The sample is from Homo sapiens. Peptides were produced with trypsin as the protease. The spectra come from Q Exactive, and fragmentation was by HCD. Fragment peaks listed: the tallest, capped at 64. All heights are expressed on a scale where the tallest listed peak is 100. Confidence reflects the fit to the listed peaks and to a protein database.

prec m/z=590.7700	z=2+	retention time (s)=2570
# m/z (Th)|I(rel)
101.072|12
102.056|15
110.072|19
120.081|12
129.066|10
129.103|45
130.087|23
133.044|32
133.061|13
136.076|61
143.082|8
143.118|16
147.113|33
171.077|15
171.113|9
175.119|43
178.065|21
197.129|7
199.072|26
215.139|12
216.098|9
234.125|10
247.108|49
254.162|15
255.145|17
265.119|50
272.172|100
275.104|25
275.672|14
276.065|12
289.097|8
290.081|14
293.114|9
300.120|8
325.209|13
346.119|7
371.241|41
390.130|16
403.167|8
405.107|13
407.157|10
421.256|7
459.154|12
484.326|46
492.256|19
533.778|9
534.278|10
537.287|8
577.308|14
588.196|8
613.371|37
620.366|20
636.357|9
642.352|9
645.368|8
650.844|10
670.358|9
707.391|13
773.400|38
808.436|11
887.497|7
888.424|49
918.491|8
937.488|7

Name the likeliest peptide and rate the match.
EYDC[Carbamidomethyl]ELVPR
Match confidence: 99%
Other possibilities: none close

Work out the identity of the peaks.
- y2, 272.172
- immonium Y, 136.076
- a2, 265.119
- y7, 888.424
- y4, 484.326
- y1, 175.119
- y3, 371.241
- y6, 773.400
- y5, 613.371
- immonium C(cam), 133.044
- b2-H2O, 275.104
- y2-NH3, 255.145
- b3-H2O, 390.130
- y2-H2O, 254.162
- a1, 102.056
- internal C[Carbamidomethyl]E, 290.081
- internal DC[Carbamidomethyl]E, 405.107
- internal DC[Carbamidomethyl], 276.065
- b2, 293.114
- internal C[Carbamidomethyl]EL, 403.167
- internal VP, 197.129

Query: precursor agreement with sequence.
From the calculated m/z, 590.7688, an error of +2.1 ppm follows.